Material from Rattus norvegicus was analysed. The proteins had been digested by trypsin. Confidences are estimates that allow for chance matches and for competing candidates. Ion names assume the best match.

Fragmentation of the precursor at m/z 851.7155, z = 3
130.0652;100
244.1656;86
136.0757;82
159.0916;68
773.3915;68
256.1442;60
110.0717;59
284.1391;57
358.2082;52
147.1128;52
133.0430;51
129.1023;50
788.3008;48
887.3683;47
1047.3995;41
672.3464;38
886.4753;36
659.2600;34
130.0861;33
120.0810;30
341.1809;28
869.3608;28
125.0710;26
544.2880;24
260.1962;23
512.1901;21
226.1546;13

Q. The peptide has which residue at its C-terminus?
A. That is lysine (K).

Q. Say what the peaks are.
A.
147.1128 y1 +K
244.1656 y2 +P
358.2082 y3 +N
544.2880 y4 +W
672.3464 y6 +GA
773.3915 y7 +T
886.4753 y8 +L
512.1901 b4
659.2600 b5 +F
788.3008 b6 +E
887.3683 b7 +V
1047.3995 b8 +C[Carbamidomethyl]
129.1023 y1-H2O
130.0861 y1-NH3
226.1546 y2-H2O
341.1809 y3-NH3
869.3608 b7-H2O
256.1442 internal-PW-CO
284.1391 internal-PW
110.0717 imm(H)
120.0810 imm(F)
133.0430 imm(C(cam))
136.0757 imm(Y)
159.0916 imm(W)

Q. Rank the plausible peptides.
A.
1) ENMHFEVC[Carbamidomethyl]PWSSYLTGAWNPK [99%]

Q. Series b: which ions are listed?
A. b4, b5, b6, b7 and b8.